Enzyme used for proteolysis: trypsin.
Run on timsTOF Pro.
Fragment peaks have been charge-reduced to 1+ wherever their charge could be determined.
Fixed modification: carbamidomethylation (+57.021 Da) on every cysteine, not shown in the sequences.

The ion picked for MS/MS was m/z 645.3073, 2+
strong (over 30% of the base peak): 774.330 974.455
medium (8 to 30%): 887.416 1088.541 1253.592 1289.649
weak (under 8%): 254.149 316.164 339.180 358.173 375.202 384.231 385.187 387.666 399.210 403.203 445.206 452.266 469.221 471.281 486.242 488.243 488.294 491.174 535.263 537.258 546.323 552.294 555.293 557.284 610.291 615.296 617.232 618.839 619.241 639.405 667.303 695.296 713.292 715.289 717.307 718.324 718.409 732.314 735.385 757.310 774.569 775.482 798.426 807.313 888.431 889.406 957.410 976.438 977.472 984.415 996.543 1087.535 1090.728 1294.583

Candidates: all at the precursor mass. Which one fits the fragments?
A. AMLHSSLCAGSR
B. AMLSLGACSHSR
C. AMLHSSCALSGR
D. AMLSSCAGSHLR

Candidate B. Matched b and y fragment ions: 3 for A, 10 for B, 3 for C and 5 for D.

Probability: 0.99
Fragment annotation: 774.33 y7+, 974.46 y9+, 887.42 y8+, 385.19 b4-H2O+, 1087.54 y10+, 399.21 y3+, 403.20 b4+, 717.31 y6+, 757.31 y7-NH3+, 469.22 y4-NH3+, 387.67 y7++, 555.29 b6-H2O+, 957.41 y9-NH3+, 316.16 b3+, 486.24 y4+, 535.26 y10-H2O++